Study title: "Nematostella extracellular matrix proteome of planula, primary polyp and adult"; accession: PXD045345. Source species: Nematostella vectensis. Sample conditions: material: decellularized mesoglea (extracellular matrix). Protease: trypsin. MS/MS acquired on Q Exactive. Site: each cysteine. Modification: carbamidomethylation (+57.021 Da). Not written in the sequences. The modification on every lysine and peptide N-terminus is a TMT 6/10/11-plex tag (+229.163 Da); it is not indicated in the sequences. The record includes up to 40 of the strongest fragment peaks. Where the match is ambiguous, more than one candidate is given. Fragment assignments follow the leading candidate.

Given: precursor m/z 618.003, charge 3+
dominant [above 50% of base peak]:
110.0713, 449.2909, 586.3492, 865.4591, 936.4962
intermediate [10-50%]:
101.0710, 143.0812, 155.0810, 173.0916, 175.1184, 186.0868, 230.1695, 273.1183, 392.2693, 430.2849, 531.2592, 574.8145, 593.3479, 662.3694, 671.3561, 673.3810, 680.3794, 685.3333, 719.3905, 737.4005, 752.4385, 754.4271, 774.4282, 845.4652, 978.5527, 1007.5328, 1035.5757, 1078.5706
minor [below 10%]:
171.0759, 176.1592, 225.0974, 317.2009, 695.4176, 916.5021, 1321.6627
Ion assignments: -
Top candidate: not identified
Measured neutral mass: 1850.987 Da